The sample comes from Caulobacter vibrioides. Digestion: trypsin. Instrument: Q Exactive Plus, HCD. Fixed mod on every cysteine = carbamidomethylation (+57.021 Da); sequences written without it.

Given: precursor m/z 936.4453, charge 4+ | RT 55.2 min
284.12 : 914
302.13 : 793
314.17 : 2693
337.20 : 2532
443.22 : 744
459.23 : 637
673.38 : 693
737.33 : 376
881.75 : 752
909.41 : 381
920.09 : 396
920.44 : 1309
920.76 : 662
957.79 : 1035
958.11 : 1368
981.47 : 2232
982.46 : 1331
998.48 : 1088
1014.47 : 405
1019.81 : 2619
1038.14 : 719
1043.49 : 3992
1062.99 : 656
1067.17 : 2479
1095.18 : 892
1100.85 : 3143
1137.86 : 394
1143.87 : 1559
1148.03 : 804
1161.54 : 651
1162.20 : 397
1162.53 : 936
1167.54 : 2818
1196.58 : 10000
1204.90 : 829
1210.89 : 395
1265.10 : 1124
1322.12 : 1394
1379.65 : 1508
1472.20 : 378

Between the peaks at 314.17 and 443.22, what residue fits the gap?
The gap amounts to 129.05; the matching residue is glutamate (E) at residue mass 129.04.

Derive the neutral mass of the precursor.
Mass (neutral) 3741.752 Da, computed as (m/z − 1.00728) × 4.

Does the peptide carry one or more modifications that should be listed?
No, none to report.

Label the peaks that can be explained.
- internal-AET-H2O, 284.12
- internal-AET, 302.13
- b(3)+, 314.17
- y(5)++, 337.20
- b(4)+, 443.22
- y(7)++, 459.23
- y(5)+, 673.38
- y(23)+++, 881.75
- y(24)+++, 920.09
- y(25)+++, 957.79
- y(26)+++, 981.47
- y(17)++, 998.48
- y(8)-H2O+, 1014.47
- y(27)+++, 1019.81
- y(28)+++, 1043.49
- y(18)++, 1062.99
- y(29)+++, 1067.17
- b(31)+++, 1095.18
- y(30)+++, 1100.85
- y(31)+++, 1143.87
- y(20)++, 1148.03
- y(9)+, 1161.54
- y(32)+++, 1167.54
- y(21)++, 1196.58
- y(22)++, 1265.10
- y(23)++, 1322.12
- y(24)++, 1379.65

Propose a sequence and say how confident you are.
1. LEAETAADAIDNHPGLEGATYSILEEDEDRGVWR, probability 99%

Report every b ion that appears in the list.
b3, b4 and b31.

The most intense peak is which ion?
The m/z 1196.58 peak is y(21)++, meaning the last 21 residues (PGLEGATYSILEEDEDRGVWR), charge 2+.